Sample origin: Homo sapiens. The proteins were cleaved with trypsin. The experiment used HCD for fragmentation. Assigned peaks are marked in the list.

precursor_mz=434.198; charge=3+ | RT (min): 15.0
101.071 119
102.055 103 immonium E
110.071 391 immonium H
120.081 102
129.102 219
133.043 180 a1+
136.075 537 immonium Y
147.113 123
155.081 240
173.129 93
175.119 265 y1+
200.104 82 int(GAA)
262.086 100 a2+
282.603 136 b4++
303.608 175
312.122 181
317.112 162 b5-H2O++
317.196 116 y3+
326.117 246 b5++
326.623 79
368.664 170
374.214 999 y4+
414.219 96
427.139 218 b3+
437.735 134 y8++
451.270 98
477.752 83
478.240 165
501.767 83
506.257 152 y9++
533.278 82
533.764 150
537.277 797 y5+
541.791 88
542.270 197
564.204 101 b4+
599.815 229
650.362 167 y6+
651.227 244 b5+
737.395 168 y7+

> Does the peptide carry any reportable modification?
Yes. Present: carbamidomethylation on C1.

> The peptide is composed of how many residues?
11 residues.

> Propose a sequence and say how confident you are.
C(cam)EHHSLYGAAR
Estimated confidence: confident

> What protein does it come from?
Lymphocyte antigen 75 (LY75, O60449), residues 110 to 120.

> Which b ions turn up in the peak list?
b3, b4 and b5.